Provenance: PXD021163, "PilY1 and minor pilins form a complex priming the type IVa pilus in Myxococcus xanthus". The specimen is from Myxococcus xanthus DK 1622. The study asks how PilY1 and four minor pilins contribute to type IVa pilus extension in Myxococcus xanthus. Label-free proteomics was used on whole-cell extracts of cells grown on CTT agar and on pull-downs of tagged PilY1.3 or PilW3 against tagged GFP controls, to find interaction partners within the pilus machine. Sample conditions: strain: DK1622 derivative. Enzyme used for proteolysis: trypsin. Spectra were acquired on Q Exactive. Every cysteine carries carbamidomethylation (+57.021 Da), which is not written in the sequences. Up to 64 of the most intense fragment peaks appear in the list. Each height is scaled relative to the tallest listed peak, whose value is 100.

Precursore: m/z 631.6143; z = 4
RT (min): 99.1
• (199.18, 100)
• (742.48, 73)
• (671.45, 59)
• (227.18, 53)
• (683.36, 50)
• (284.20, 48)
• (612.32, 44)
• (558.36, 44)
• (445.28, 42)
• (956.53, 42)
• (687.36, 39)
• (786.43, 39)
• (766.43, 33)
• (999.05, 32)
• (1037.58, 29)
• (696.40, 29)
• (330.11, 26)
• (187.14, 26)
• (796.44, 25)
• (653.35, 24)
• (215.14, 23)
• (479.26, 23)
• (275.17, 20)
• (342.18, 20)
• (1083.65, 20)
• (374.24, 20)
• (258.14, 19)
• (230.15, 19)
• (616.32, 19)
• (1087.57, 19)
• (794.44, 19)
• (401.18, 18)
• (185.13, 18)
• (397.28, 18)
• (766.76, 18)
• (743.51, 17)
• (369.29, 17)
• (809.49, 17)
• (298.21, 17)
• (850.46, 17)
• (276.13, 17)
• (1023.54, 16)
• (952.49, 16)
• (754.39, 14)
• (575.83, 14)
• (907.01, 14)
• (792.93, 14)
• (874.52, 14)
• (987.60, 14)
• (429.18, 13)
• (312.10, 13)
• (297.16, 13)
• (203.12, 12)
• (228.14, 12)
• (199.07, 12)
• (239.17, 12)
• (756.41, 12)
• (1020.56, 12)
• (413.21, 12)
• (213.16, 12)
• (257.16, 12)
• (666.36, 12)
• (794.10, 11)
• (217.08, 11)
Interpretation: LLATKPQACVKLLMGIVAHFGQK
Certainty: fairly confident, 90%
Other candidates: nothing close
Mods: only the fixed ones
Molecular formula: C115H195N31O28S2
Precursor mass error: +2.0 ppm
Bonds covered: 10 of 22
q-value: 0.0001
Protein match: Cyclic nucleotide-binding domain protein (MXAN_3782, Q1D5V9)
Position in protein: 116-138
Order not shown by the fragments: T4-K5, P6-L13, G15-I16, F20-G21, Q22-K23
Ions assigned:
• (199.18, 100) (a2)
• (742.48, 73) (unassigned)
• (671.45, 59) (unassigned)
• (227.18, 53) (b2)
• (683.36, 50) (unassigned)
• (284.20, 48) (unassigned)
• (612.32, 44) (unassigned)
• (558.36, 44) (unassigned)
• (445.28, 42) (unassigned)
• (956.53, 42) (y9)
• (687.36, 39) (y6)
• (786.43, 39) (y7)
• (766.43, 33) (y21^3)
• (999.05, 32) (y18^2)
• (1037.58, 29) (unassigned)
• (696.40, 29) (unassigned)
• (330.11, 26) (unassigned)
• (187.14, 26) (unassigned)
• (796.44, 25) (unassigned)
• (653.35, 24) (unassigned)
• (215.14, 23) (unassigned)
• (479.26, 23) (y4)
• (275.17, 20) (y2)
• (342.18, 20) (unassigned)
• (1083.65, 20) (unassigned)
• (374.24, 20) (unassigned)
• (258.14, 19) (y2-NH3)
• (230.15, 19) (unassigned)
• (616.32, 19) (y5)
• (1087.57, 19) (y10)
• (794.44, 19) (unassigned)
• (401.18, 18) (unassigned)
• (185.13, 18) (unassigned)
• (397.28, 18) (unassigned)
• (766.76, 18) (unassigned)
• (743.51, 17) (unassigned)
• (369.29, 17) (unassigned)
• (809.49, 17) (unassigned)
• (298.21, 17) (b3)
• (850.46, 17) (unassigned)
• (276.13, 17) (unassigned)
• (1023.54, 16) (unassigned)
• (952.49, 16) (unassigned)
• (754.39, 14) (unassigned)
• (575.83, 14) (unassigned)
• (907.01, 14) (unassigned)
• (792.93, 14) (unassigned)
• (874.52, 14) (unassigned)
• (987.60, 14) (unassigned)
• (429.18, 13) (unassigned)
• (312.10, 13) (unassigned)
• (297.16, 13) (internal PQA)
• (203.12, 12) (unassigned)
• (228.14, 12) (unassigned)
• (199.07, 12) (unassigned)
• (239.17, 12) (unassigned)
• (756.41, 12) (unassigned)
• (1020.56, 12) (unassigned)
• (413.21, 12) (unassigned)
• (213.16, 12) (unassigned)
• (257.16, 12) (y2-H2O)
• (666.36, 12) (y18^3)
• (794.10, 11) (unassigned)
• (217.08, 11) (unassigned)
Likely interfering peptide: IGLIGGGQIGGNLALLAVQK, 3+, precursor 631.38. Ions: 284.20 is b3, 374.24 is y3, 397.28 is b4, 445.28 is y4, 558.36 is y5, 671.45 is y6, 696.40 is b8, 742.48 is y7, 809.49 is b9, 1037.58 is b12, 1083.65 is y11